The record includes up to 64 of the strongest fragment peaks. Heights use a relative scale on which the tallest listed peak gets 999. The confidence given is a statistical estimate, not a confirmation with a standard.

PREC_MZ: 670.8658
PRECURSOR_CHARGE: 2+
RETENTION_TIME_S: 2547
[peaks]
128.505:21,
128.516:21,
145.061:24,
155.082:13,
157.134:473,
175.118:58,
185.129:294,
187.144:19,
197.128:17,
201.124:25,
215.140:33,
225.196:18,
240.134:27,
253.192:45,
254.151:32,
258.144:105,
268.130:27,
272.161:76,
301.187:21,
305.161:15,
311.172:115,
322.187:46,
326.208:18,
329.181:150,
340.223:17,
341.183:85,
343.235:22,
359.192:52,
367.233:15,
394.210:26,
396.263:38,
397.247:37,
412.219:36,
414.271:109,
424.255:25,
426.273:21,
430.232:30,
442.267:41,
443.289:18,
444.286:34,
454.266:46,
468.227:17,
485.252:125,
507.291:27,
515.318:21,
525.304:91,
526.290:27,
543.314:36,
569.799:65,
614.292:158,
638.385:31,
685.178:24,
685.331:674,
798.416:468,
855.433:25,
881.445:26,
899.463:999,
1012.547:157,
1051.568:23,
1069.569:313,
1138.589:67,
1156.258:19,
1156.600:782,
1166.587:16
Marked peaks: 175.118 y1; 322.187 y2; 485.252 y3; 614.292 y4; 685.331 y5; 798.416 y6; 899.463 y7; 1012.547 y8; 1069.569 y9; 1156.600 y10; 185.129 b2; 272.161 b3; 329.181 b4; 442.267 b5; 543.314 b6; 305.161 y2-NH3; 468.227 y3-NH3; 881.445 y7-H2O; 1138.589 y10-H2O; 569.799 y10-H2O 2+; 254.151 b3-H2O; 311.172 b4-H2O; 424.255 b5-H2O; 525.304 b6-H2O; 638.385 b7-H2O; 157.134 a2; 301.187 a4; 414.271 a5; 515.318 a6; 145.061 internal SG; 187.144 internal LT-CO; 197.128 internal LT-H2O; 201.124 internal LS; 215.140 internal LT; 240.134 internal LSG-H2O; 258.144 internal LSG; 359.192 internal SGLT
Peptide candidates:
1. ALSGLTIAEYFR (very high)
PTMs: none
Formula: C62H97N15O18
Precursor error: +2.6 ppm
Bonds covered: 10 of 11
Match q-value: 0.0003
Protein: ATP synthase subunit beta (atpD, F0RER9)
Precursor neutral mass: 1339.717 Da
Peptide ends: one end was not made by the enzyme
Order not fixed by the main ion series: A1-L2

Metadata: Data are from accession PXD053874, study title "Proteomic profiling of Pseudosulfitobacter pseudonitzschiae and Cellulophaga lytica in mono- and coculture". The study covers Cellulophaga lytica and Pseudosulfitobacter pseudonitzschiae. Sample conditions: material: cells from agar colonies; medium: RMAR agar (1.2% agar). Proteins were cut into peptides with trypsin. MS/MS on Orbitrap Exploris 480, fragmentation by HCD.